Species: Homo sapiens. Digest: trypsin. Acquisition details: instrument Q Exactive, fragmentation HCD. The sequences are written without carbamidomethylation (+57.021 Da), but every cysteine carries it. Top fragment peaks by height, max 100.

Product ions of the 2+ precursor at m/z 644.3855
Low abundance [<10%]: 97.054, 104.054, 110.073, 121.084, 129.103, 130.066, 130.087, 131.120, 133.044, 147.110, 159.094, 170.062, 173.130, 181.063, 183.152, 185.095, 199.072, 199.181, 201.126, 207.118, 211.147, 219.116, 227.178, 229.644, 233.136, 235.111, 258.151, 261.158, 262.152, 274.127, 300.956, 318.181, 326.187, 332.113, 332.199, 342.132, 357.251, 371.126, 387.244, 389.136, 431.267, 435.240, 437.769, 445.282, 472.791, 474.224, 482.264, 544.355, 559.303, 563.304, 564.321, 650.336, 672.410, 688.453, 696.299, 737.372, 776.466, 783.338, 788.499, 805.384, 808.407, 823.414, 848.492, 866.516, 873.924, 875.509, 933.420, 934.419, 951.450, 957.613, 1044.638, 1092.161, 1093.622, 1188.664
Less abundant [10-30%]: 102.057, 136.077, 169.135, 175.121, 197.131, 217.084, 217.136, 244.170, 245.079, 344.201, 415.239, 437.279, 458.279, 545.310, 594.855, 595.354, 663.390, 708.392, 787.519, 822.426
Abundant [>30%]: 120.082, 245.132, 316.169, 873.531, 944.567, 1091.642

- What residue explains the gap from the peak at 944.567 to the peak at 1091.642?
  The peaks are 147.075 apart, matching phenylalanine (F) with residue mass 147.068.

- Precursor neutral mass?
  Evaluating 2 × (m/z − 1.00728) gives 1286.756 Da.

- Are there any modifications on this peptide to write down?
  Nope.

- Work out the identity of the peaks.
  175.121 y(1)+; 564.321 y(4)+; 663.390 y(5)+; 332.199 y(5)++; 873.531 y(7)+; 944.567 y(8)+; 472.791 y(8)++; 1091.642 y(9)+; 594.855 y(10)++; 197.131 b(2)+; 344.201 b(3)+; 415.239 b(4)+; 326.187 b(3)-H2O+; 169.135 a(2)+; 387.244 a(4)+; 316.169 PFA internal; 102.057 Imm-E; 120.082 Imm-F; 121.084 Imm-F 13C; 595.354 y(10)++ 13C

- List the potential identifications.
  {"VPFAPIVFIER": 0.99}

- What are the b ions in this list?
  b2, b3 and b4.

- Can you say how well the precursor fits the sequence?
  The error is +13.8 ppm relative to the theoretical m/z of 644.3766.

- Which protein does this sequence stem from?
  Glutamine--tRNA ligase (QARS1, P47897), residues 606 to 616.